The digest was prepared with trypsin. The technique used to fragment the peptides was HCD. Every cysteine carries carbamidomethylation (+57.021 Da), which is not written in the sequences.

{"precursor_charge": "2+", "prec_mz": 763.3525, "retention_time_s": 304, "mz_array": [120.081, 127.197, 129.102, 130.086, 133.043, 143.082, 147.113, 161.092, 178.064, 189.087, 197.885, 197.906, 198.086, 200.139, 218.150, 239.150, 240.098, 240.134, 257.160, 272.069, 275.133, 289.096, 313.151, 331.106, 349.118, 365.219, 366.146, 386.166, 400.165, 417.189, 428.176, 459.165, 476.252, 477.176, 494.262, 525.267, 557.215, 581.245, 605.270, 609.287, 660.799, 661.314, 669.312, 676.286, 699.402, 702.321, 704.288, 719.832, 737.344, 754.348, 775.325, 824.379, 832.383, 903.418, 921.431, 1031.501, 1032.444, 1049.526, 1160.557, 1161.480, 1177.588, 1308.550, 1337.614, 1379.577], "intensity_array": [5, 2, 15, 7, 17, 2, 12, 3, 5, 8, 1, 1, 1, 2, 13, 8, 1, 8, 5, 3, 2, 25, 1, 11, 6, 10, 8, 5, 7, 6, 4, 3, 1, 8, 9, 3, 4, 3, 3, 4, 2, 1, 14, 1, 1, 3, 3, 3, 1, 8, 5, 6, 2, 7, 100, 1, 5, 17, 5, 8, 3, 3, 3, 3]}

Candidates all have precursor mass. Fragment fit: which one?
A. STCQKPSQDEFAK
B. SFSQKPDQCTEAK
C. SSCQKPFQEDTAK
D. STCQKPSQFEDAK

A

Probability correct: 0.99
Annotation:
- y8, 921.431
- int. CQ, 289.096
- imm. C(cam), 133.043
- y9, 1049.526
- y1-H2O, 129.102
- y11++, 669.312
- y2, 218.150
- y1, 147.113
- b3-H2O, 331.106
- y3, 365.219
- y4, 494.262
- b2, 189.087
- p-H2O++, 754.348
- b4, 477.176
- b10, 1161.480
- y1-NH3, 130.086
- y8-H2O, 903.418
- b3, 349.118
- int. CQK, 417.189
- y7, 824.379
- imm. F, 120.081
- b9, 1032.444
- y10-NH3, 1160.557
- int. QK, 257.160
- int. PSQD, 428.176
- y5, 609.287
- b12, 1379.577
- b5, 605.270
- int. PSQDEF, 704.288
- y12++, 719.832
- y11, 1337.614
- a2, 161.092
- b11, 1308.550
- b6, 702.321
- b4-H2O, 459.165
- y10, 1177.588
- y9++, 525.267
- b10++, 581.245
- y11-NH3++, 660.799
- y2-H2O, 200.139
- int. PSQ, 313.151
- y6, 737.344
- y4-H2O, 476.252